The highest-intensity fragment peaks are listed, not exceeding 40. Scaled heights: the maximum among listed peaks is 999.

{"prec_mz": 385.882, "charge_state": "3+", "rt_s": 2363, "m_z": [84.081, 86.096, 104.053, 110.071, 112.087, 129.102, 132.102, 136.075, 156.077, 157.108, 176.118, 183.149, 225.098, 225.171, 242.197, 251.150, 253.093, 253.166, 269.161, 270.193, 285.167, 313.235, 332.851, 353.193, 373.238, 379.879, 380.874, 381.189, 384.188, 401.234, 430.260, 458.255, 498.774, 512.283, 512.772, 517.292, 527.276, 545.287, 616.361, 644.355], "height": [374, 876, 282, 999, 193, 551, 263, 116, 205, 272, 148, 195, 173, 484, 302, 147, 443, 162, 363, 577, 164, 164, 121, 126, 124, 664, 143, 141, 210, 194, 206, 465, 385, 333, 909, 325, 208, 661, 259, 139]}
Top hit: RLMGSVKDHL
Match confidence: very strong
Modified residues: none | Elemental formula: C49H86N16O14S | Calculated monoisotopic mass: 1154.6230 Da | Intensity explained: 76% | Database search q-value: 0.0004 | Source protein: Protein timeless homolog (TIMELESS, Q9UNS1) | Protein's organism: Homo sapiens | Neutral mass: 1154.624 Da | Stretches of unproven order: R1-L2
Peaks accounted for: 84.081 imm K-17 | 86.096 imm L/I | 104.053 imm M | 110.071 imm H | 112.087 imm R-17 | 132.102 y1 | 225.098 DH-28 internal | 242.197 a2 | 251.150 y2-18 | 253.093 DH internal | 253.166 b2-17 | 269.161 y2 | 270.193 b2 | 373.238 a3 | 379.879 p-18^3 | 381.189 KDH internal | 384.188 y3 | 401.234 b3 | 430.260 a4 | 458.255 b4 | 512.283 y4 | 512.772 b9^2 | 517.292 a5 | 527.276 b5-18 | 545.287 b5 | 616.361 a6 | 644.355 b6

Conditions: Source organism: Homo sapiens. Peptides analyzed as is, no protease digest. The fragmentation method was HCD, and the measurements were made on Orbitrap Fusion.